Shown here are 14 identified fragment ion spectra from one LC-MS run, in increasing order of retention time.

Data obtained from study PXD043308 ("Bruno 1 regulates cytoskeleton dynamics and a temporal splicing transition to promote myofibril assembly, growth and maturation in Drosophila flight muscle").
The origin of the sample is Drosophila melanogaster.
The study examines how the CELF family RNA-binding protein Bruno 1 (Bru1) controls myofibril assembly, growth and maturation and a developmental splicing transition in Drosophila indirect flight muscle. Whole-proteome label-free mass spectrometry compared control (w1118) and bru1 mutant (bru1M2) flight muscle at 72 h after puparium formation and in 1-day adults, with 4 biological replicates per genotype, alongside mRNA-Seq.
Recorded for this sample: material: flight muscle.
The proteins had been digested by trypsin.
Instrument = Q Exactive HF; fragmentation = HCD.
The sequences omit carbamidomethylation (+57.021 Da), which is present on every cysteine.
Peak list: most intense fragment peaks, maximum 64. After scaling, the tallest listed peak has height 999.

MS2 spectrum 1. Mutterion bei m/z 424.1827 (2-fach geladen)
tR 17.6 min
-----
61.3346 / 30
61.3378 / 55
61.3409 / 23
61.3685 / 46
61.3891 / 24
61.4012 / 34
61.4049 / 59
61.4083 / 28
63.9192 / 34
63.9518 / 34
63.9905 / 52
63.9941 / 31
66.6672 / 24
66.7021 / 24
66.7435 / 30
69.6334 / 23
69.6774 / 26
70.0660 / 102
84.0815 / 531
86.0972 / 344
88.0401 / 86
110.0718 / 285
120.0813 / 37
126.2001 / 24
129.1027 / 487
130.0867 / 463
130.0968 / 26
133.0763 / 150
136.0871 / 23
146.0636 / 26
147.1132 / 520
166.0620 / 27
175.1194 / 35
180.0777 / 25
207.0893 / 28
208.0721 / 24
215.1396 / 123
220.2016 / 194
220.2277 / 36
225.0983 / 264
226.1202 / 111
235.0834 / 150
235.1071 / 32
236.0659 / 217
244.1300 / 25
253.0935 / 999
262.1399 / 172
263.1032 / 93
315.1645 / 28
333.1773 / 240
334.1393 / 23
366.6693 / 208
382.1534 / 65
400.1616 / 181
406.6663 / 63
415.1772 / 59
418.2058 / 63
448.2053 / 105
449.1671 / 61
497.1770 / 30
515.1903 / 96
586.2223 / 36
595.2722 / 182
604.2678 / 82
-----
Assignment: DHFDADK
Match confidence: very strong, 99%
Chemical formula: C36H50N10O14
Bond coverage: 6 of 6
Precursor neutral mass: 846.351 Da
Peaks accounted for: imm(K-NH3) 84.0815, a1 88.0401, imm(H) 110.0718, imm(F) 120.0813, y1-H2O 129.1027, y1-NH3 130.0867, y1 147.1132, a2 225.0983, b2-H2O 235.0834, FD-CO internal 235.1071, y2-H2O 244.1300, b2 253.0935, y2 262.1399, FD internal 263.1032, y3-H2O 315.1645, y3 333.1773, FDA internal 334.1393, y6++ 366.6693, b3-H2O 382.1534, b3 400.1616, parent-H2O++ 415.1772, y4 448.2053, FDAD internal 449.1671, b4-H2O 497.1770, b4 515.1903, b5 586.2223, y5 595.2722

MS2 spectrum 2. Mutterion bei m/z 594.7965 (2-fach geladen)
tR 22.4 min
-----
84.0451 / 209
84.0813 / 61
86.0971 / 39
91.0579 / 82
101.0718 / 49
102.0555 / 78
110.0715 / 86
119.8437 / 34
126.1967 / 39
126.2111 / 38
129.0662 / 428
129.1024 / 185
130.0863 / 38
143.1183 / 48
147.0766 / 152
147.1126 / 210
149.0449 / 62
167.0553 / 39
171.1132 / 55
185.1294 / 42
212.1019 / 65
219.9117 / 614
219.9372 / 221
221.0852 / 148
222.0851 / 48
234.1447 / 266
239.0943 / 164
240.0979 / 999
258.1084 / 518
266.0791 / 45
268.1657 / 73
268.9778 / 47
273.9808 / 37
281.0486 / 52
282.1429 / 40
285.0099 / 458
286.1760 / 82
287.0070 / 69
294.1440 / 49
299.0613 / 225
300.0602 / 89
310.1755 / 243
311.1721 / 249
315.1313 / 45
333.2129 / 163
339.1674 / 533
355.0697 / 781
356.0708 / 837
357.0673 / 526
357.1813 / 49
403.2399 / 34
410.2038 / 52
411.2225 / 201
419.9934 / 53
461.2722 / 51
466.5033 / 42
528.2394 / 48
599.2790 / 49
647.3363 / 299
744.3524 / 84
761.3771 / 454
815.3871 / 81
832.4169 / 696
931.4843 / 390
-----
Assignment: EQVANGEQVSK
Match confidence: very strong, 99%
Chemical formula: C48H81N15O20
Bond coverage: 9 of 10
Precursor neutral mass: 1187.578 Da
Peaks accounted for: imm(E-H2O) 84.0451, imm(K-NH3) 84.0813, imm(Q) 101.0718, a1 102.0555, y1-H2O 129.1024, y1-NH3 130.0863, VA-CO internal 143.1183, y1 147.1126, VA internal 171.1132, y2 234.1447, b2-H2O 240.0979, b2 258.1084, GEQ internal 315.1313, y3 333.2129, b3-H2O 339.1674, b4-H2O 410.2038, y4 461.2722, b6 599.2790, y6 647.3363, y7-NH3 744.3524, y7 761.3771, y8-NH3 815.3871, y8 832.4169, y9 931.4843

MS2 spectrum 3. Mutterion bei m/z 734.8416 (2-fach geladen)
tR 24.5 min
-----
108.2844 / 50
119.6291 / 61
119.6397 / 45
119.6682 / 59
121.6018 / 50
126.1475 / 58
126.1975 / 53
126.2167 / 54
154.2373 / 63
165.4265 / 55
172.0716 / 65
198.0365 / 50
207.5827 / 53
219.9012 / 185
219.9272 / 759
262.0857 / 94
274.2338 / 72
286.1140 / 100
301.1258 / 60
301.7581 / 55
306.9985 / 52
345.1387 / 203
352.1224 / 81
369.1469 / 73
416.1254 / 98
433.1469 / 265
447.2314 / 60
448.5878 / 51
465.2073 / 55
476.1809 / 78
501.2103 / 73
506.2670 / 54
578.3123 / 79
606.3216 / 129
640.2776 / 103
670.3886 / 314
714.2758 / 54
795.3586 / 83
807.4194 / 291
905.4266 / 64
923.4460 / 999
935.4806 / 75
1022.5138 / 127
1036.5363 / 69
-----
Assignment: GNNM[Oxidation]IPNQHYHK
Match confidence: strong, 90%
Chemical formula: C62H93N21O19S
Bond coverage: 5 of 11
Precursor neutral mass: 1467.669 Da
Peaks accounted for: b2 172.0716, b3 286.1140, b4-NH3 416.1254, b4 433.1469, y3 447.2314, PNQHY internal 640.2776, y7 923.4460, y8 1036.5363

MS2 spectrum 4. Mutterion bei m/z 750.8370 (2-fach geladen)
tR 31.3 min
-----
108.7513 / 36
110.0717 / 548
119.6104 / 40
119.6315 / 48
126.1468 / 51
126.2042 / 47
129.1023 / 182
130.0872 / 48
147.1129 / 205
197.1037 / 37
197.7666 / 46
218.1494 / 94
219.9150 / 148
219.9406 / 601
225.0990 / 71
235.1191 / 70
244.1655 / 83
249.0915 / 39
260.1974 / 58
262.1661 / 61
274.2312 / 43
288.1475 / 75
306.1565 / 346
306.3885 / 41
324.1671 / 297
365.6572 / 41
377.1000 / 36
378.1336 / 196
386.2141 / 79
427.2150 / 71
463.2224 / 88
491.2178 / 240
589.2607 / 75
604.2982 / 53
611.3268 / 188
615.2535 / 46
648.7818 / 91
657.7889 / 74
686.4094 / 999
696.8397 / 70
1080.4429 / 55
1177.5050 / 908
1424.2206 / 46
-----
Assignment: VSHPEECSVEEAK
Match confidence: strong, 90%
Chemical formula: C61H97N17O25S
Bond coverage: 5 of 12
Precursor neutral mass: 1499.659 Da
Peaks accounted for: imm(H) 110.0717, y1-H2O 129.1023, y1-NH3 130.0872, y1 147.1129, SH-CO internal 197.1037, y2 218.1494, SH internal 225.0990, HP internal 235.1191, b3-H2O 306.1565, b3 324.1671, y10++ 589.2607, y11-H2O++ 648.7818, y11++ 657.7889, y9 1080.4429, y10 1177.5050

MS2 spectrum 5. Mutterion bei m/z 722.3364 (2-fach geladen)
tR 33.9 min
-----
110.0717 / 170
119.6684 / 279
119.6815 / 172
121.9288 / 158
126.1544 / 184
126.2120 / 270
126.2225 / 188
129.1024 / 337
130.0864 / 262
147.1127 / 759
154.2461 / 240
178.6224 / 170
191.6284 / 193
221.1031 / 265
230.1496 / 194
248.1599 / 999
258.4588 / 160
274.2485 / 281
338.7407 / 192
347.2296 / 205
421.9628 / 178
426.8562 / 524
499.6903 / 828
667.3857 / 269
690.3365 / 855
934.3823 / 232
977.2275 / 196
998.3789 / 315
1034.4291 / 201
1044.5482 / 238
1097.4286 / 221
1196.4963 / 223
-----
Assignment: M[Oxidation]HDHFNAEVVTK
Match confidence: strong, 90%
Chemical formula: C62H94N18O20S
Bond coverage: 5 of 11
Precursor neutral mass: 1442.658 Da
Peaks accounted for: imm(H) 110.0717, y1-H2O 129.1024, y1-NH3 130.0864, y1 147.1127, b2-CH4SO 221.1031, y2-H2O 230.1496, y2 248.1599, y3 347.2296, b8++ 499.6903, parent-CH4SO++ 690.3365, b8-CH4SO 934.3823, b8 998.3789, y9 1044.5482, b9 1097.4286, b10 1196.4963

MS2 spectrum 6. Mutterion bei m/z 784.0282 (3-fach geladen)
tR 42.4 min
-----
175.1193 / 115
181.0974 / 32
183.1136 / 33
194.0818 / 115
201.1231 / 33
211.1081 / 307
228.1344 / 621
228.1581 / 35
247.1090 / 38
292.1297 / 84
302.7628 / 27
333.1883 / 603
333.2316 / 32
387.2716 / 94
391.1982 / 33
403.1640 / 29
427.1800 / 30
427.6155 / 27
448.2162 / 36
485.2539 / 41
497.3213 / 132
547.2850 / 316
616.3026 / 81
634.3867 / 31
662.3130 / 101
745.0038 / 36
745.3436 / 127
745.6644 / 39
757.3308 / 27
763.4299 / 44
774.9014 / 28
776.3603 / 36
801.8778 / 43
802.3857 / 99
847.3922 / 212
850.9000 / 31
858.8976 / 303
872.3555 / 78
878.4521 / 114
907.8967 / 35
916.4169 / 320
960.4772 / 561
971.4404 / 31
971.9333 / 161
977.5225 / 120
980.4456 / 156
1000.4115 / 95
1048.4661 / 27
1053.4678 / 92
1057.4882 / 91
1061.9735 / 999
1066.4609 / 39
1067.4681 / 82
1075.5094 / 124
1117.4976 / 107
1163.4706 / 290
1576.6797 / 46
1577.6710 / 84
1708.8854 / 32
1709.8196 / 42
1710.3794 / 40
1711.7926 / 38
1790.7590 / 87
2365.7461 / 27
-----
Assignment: VQYQDNNQERDLGQDVDTGR
Match confidence: very strong, 99%
Chemical formula: C94H148N32O39
Bond coverage: 14 of 19
Precursor neutral mass: 2349.063 Da
Peaks accounted for: y1 175.1193, b2-NH3 211.1081, b2 228.1344, QY internal 292.1297, y3 333.1883, b3 391.1982, y4 448.2162, y5 547.2850, y11++ 616.3026, y6 662.3130, y14++ 801.8778, y8 847.3922, y15++ 858.8976, y16-NH3++ 907.8967, y16++ 916.4169, y9 960.4772, y17-H2O++ 971.4404, y17-NH3++ 971.9333, y17++ 980.4456, y18-NH3++ 1053.4678, y10-H2O 1057.4882, y18++ 1061.9735, y10 1075.5094, y19-NH3++ 1117.4976

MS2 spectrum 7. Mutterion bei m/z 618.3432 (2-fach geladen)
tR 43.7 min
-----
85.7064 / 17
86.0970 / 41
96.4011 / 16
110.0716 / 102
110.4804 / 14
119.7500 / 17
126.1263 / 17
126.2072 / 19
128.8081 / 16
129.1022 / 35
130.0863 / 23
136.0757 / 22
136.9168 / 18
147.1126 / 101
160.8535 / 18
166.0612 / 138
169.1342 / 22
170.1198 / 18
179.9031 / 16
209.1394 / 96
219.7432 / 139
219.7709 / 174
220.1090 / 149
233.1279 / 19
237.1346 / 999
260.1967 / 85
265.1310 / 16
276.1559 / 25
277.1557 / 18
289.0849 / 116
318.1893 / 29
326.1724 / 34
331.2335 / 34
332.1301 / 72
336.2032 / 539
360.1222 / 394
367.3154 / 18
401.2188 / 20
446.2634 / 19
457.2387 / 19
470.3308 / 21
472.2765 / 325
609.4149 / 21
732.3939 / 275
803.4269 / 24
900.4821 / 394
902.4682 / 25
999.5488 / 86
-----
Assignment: VHVPAPYPVEK
Match confidence: very strong, 99%
Chemical formula: C59H90N14O15
Bond coverage: 7 of 10
Precursor neutral mass: 1234.672 Da
Peaks accounted for: imm(H) 110.0716, y1-H2O 129.1022, y1-NH3 130.0863, imm(Y) 136.0757, y1 147.1126, a2 209.1394, b2 237.1346, y2 276.1559, b3-H2O 318.1893, PVE internal 326.1724, b3 336.2032, y4 472.2765, y6 732.3939, y7 803.4269, y8 900.4821, y9 999.5488

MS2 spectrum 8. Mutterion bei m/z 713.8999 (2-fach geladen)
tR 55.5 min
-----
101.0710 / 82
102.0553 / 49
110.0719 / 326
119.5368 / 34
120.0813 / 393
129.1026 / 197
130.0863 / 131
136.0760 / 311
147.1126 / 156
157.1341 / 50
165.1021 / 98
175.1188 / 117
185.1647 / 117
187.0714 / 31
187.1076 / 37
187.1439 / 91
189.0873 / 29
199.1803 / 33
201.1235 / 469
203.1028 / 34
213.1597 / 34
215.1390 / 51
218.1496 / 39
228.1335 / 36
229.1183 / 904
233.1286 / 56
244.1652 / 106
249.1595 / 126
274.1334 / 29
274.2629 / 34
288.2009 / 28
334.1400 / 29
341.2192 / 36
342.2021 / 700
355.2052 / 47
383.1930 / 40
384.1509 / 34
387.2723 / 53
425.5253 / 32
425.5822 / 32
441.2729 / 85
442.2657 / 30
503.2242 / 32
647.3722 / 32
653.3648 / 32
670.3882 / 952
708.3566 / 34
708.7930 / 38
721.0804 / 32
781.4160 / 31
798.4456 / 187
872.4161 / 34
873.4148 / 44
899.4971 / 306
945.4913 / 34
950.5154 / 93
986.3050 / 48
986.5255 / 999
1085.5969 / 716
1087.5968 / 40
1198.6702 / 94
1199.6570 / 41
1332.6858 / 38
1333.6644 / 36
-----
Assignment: DLIVSTQPGEVIR
Match confidence: very strong, 99%
Chemical formula: C62H107N17O21
Bond coverage: 9 of 12
Precursor neutral mass: 1425.785 Da
Peaks accounted for: imm(Q) 101.0710, imm(E) 102.0553, y1 175.1188, IV-CO internal 185.1647, GE internal 187.0714, VS internal 187.1076, ST internal 189.0873, a2 201.1235, IV internal 213.1597, b2 229.1183, y2 288.2009, b3 342.2021, PGEV internal 383.1930, y3 387.2723, b4 441.2729, y12-H2O++ 647.3722, y6-NH3 653.3648, y6 670.3882, y7-NH3 781.4160, y7 798.4456, y8 899.4971, y9 986.5255, y10 1085.5969, y11 1198.6702

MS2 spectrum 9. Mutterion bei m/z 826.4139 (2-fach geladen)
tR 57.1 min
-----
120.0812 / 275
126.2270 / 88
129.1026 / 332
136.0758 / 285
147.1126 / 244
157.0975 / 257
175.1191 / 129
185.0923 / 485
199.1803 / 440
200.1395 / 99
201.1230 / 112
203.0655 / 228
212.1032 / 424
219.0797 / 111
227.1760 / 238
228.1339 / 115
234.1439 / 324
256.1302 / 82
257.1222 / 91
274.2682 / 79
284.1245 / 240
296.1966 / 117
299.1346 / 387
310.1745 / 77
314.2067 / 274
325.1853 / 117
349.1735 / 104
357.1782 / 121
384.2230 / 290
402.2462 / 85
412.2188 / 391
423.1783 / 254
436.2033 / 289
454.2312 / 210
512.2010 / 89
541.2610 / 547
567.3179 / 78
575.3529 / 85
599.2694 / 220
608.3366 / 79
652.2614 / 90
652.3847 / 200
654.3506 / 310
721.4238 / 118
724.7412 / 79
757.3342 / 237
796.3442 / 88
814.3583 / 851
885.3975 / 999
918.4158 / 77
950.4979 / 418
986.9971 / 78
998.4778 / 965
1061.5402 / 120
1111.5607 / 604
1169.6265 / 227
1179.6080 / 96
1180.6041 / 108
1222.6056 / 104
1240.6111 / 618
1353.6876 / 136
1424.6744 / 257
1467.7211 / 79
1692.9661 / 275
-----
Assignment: SPNLEILAGGTYSDSK
Match confidence: very strong, 99%
Chemical formula: C71H114N18O27
Bond coverage: 13 of 15
Precursor neutral mass: 1650.813 Da
Peaks accounted for: y1-H2O 129.1026, imm(Y) 136.0758, y1 147.1126, a2 157.0975, b2 185.0923, NL-CO internal 200.1395, SD internal 203.0655, PN internal 212.1032, NL internal 228.1339, y2 234.1439, b3 299.1346, PNL internal 325.1853, y3 349.1735, NLE internal 357.1782, a4 384.2230, b4 412.2188, y4 436.2033, PNLE internal 454.2312, b5 541.2610, y5 599.2694, b6 654.3506, y7 757.3342, y8-H2O 796.3442, y8 814.3583, y9 885.3975, y10 998.4778, y11 1111.5607, y12-H2O 1222.6056, y12 1240.6111, y13 1353.6876, y14 1467.7211
Probably mixed in: IISMQQGGDLGQIYK (2+), giving b2 227.1760, y2 310.1745, b3 314.2067, y5 608.3366, y6 721.4238, y9 950.4979, y13 1424.6744

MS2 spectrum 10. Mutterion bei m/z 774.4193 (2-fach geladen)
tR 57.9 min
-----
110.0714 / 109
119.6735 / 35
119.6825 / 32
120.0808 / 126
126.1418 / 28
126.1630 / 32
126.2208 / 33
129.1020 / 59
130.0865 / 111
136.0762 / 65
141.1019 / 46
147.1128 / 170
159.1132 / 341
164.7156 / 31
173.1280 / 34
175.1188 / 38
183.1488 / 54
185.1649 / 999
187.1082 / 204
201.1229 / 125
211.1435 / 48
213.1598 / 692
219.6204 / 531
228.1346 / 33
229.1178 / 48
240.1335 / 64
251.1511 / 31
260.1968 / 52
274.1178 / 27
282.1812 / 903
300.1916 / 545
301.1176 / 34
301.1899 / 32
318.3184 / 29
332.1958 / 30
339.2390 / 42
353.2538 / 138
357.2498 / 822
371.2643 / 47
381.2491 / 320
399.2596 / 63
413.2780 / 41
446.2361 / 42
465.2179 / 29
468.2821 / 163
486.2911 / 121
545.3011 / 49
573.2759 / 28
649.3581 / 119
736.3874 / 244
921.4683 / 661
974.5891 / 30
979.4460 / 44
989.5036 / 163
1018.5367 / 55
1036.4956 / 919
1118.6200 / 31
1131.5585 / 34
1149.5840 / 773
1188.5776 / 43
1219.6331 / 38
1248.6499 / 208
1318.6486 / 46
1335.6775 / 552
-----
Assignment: VLSVIDGQSYEPLK
Match confidence: very strong, 99%
Chemical formula: C70H114N16O23
Bond coverage: 11 of 13
Precursor neutral mass: 1546.824 Da
Peaks accounted for: y1-H2O 129.1020, y1-NH3 130.0865, imm(Y) 136.0762, y1 147.1128, SV-CO internal 159.1132, LS-CO internal 173.1280, PL-CO internal 183.1488, a2 185.1649, SV internal 187.1082, LS internal 201.1229, PL internal 211.1435, b2 213.1598, ID internal 229.1178, y2 260.1968, b3-H2O 282.1812, b3 300.1916, y3-H2O 339.2390, y3 357.2498, a4 371.2643, b4-H2O 381.2491, b4 399.2596, LSVI internal 413.2780, y4-H2O 468.2821, y4 486.2911, y5 649.3581, y6 736.3874, y8 921.4683, y9 1036.4956, y10-H2O 1131.5585, y10 1149.5840, y11 1248.6499, y12-NH3 1318.6486, y12 1335.6775

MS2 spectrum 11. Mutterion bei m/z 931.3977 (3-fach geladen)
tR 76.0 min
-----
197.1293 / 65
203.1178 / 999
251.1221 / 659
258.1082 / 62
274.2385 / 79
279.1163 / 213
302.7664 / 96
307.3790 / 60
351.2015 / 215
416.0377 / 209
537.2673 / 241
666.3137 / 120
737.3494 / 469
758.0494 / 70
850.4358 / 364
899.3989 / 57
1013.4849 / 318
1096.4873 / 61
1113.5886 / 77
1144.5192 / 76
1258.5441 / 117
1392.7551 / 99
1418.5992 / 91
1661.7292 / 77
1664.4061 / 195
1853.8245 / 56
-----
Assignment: FMSDQEAWHELCNMYLAEGEFGK
Match confidence: strong, 90%
Chemical formula: C123H174N30O39S3
Bond coverage: 10 of 22
Precursor neutral mass: 2791.171 Da
Peaks accounted for: a2 251.1221, QE internal 258.1082, b2 279.1163, y3 351.2015, y5 537.2673, y6 666.3137, y7 737.3494, y8 850.4358, y15++ 899.3989, y9 1013.4849, y10 1144.5192, y12 1418.5992

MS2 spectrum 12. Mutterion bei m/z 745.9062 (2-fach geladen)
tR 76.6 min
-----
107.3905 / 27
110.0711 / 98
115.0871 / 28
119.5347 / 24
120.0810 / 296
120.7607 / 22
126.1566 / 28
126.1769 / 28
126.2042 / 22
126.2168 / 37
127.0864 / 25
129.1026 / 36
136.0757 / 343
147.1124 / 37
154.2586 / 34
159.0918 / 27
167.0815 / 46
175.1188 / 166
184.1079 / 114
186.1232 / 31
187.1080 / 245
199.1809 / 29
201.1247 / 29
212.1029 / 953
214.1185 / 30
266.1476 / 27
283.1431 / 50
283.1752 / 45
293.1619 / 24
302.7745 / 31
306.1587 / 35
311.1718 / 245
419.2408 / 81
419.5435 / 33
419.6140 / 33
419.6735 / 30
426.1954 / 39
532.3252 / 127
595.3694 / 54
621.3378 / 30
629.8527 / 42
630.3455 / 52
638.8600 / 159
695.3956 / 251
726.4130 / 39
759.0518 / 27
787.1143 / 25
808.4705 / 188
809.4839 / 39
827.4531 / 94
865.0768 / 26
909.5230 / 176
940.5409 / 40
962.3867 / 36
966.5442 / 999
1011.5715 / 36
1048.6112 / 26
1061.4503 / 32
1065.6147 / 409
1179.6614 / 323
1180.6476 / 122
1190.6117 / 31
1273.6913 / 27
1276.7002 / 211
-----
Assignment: DVPNVGTLYLLMR
Match confidence: very strong, 99%
Chemical formula: C67H111N17O19S
Bond coverage: 11 of 12
Precursor neutral mass: 1489.798 Da
Peaks accounted for: imm(Y) 136.0757, y1 175.1188, PN-CO internal 184.1079, NV-CO internal 186.1232, a2 187.1080, PN internal 212.1029, NV internal 214.1185, y2 306.1587, VPN internal 311.1718, y3 419.2408, b4 426.1954, y4 532.3252, y11-H2O++ 629.8527, y11-NH3++ 630.3455, y11++ 638.8600, y5 695.3956, y6 808.4705, y7 909.5230, y8 966.5442, y9 1065.6147, y10 1179.6614, y11 1276.7002

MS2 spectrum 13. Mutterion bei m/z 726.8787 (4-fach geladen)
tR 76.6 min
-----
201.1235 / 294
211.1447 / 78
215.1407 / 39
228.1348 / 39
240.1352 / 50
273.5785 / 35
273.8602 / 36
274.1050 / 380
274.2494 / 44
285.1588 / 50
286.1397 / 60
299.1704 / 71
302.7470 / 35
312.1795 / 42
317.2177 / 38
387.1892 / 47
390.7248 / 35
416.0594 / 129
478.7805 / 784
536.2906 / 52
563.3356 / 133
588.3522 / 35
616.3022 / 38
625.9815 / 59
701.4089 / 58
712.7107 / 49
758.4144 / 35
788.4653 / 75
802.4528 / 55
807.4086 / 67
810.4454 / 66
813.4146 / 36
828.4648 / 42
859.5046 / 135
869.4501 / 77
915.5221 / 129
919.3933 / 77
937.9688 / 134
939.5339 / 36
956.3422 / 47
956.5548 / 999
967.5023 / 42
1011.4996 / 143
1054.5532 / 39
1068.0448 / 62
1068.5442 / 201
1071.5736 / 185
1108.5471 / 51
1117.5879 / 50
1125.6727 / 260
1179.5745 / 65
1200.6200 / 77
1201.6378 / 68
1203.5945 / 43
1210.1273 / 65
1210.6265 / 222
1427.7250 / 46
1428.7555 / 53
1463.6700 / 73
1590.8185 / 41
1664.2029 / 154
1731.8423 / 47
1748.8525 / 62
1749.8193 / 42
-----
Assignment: VTGDLGQVLFHFYNLEDPASIRDAVK
Match confidence: very strong, 99%
Chemical formula: C132H202N34O40
Bond coverage: 16 of 25
Precursor neutral mass: 2903.486 Da
Peaks accounted for: b2 201.1235, QV internal 228.1348, b3-H2O 240.1352, TGD internal 274.1050, GDL internal 286.1397, LGQ internal 299.1704, y3 317.2177, TGDL internal 387.1892, y9++ 478.7805, y10++ 536.2906, y5 588.3522, y7 788.4653, y8 859.5046, y15++ 869.4501, y16++ 937.9688, y9-NH3 939.5339, y9 956.5548, y17++ 1011.4996, y10-NH3 1054.5532, y18++ 1068.0448, y10 1071.5736, y19++ 1117.5879, y11 1200.6200, y21++ 1210.1273, y13 1427.7250, y14 1590.8185

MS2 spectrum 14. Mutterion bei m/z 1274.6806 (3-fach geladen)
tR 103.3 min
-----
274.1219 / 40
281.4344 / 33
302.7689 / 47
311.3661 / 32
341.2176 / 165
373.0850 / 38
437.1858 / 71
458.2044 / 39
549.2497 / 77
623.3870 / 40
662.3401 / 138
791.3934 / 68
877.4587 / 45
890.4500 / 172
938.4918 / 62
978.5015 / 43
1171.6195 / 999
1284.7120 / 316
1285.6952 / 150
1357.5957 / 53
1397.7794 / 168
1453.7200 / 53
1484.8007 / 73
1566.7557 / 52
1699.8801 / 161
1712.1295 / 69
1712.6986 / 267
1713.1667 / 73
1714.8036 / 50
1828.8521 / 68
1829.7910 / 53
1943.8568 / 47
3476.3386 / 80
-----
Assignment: LNIISNLDCVNDVIGIQQLSQSLLPAIVELAEDSK
Match confidence: strong, 90%
Chemical formula: C166H281N43O57S
Bond coverage: 10 of 34
Precursor neutral mass: 3821.020 Da
Peaks accounted for: b3 341.2176, y5 549.2497, y6 662.3401, y7 791.3934, y8 890.4500, y11 1171.6195, y12 1284.7120, y13 1397.7794, b13-NH3 1453.7200, y14 1484.8007, b14-NH3 1566.7557, y16 1699.8801